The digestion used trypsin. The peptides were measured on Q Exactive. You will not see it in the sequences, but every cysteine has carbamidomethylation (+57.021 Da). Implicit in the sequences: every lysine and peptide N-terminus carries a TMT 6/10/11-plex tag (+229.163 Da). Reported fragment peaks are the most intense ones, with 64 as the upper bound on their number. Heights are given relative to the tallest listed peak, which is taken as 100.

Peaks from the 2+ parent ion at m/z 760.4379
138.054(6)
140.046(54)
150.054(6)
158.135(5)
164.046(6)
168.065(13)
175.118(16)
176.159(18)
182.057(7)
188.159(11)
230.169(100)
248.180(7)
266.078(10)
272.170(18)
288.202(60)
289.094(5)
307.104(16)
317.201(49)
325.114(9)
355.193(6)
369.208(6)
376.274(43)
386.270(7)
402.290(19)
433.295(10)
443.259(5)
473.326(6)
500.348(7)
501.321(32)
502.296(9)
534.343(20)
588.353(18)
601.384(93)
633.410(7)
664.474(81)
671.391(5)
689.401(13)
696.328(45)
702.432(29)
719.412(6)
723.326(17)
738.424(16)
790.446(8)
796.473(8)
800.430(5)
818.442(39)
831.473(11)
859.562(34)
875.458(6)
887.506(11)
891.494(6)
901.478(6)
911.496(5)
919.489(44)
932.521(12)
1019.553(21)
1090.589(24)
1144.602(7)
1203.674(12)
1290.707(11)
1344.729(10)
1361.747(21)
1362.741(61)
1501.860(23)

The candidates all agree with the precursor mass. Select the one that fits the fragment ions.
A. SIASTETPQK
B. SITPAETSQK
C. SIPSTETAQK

A, peptide SIASTETPQK. The counts of b and y ions that match are 15 for A, 5 for B and 5 for C.

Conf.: almost certain
Annotated peaks:
ion	m/z
y1	376.274
y3	601.384
y4	702.432
y5	831.473
y6	932.521
y7	1019.553
y8	1090.589
y9	1203.674
b1	317.201
b3	501.321
b4	588.353
b5	689.401
b6	818.442
b7	919.489
b9	1144.602
b5-H2O	671.391
b6-H2O	800.430
b7-H2O	901.478
a2	402.290
a3	473.326
a6	790.446
a7	891.494
intact tag	230.169